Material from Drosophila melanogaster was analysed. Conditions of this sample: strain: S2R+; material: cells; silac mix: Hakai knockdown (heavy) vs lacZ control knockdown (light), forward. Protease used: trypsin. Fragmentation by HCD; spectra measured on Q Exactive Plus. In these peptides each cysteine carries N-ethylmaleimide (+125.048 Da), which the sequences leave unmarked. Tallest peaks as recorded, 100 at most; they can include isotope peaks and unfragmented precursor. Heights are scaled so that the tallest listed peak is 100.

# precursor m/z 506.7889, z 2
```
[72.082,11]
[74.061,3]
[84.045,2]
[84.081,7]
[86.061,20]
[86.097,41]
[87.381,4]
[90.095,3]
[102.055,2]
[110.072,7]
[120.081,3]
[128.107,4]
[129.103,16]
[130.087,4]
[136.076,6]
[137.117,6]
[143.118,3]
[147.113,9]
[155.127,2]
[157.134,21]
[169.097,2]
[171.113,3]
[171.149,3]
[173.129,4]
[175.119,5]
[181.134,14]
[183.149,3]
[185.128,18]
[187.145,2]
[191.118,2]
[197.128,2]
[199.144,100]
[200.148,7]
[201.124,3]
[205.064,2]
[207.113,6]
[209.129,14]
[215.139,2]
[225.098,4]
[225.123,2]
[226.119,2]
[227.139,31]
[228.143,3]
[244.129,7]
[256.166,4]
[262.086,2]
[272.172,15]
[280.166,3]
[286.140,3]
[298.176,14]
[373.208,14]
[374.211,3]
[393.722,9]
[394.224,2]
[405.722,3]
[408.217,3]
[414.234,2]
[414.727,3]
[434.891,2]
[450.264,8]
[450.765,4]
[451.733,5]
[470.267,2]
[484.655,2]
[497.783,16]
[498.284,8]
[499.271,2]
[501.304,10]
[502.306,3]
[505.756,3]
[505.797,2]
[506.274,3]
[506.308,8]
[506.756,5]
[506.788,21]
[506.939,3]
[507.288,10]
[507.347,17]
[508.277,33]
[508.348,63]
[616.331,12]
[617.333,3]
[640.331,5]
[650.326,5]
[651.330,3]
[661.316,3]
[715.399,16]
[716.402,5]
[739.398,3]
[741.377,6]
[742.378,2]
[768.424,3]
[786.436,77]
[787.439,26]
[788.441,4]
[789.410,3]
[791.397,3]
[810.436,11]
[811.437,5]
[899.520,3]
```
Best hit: [Acetyl]-AIAVDKPEK
Confidence: 80%
Observed mass: 1011.563 Da
Peak labels: 72.082 Imm-V | 84.045 Imm-E-H2O | 84.081 Imm-K-NH3 | 86.061 a1 | 86.097 Imm-L/I | 102.055 Imm-E | 129.103 y1-H2O | 130.087 y1-NH3 | 143.118 int(AV-CO) | 147.113 y1 | 157.134 int(IA-CO) | 171.113 int(AV) | 185.128 int(IA) | 199.144 a2 | 200.148 a2 M+1 | 209.129 b2-H2O | 227.139 b2 | 228.143 b2 M+1 | 244.129 int(DK) | 280.166 b3-H2O | 286.140 int(AVD) | 298.176 b3 | 373.208 y3 | 374.211 y3 M+1 | 393.722 y7 2+ | 394.224 y7 2+ M+1 | 414.234 int(AVDK) | 450.264 y8 2+ | 450.765 y8 2+ M+1 | 497.783 precursor-H2O 2+ | 498.284 precursor-H2O 2+ M+1 | 501.304 y4 | 502.306 y4 M+1 | 506.788 precursor 2+ | 507.288 precursor 2+ M+1 | 616.331 y5 | 617.333 y5 M+1 | 715.399 y6 | 716.402 y6 M+1 | 768.424 y7-H2O | 786.436 y7 | 787.439 y7 M+1 | 788.441 y7 M+2 | 899.520 y8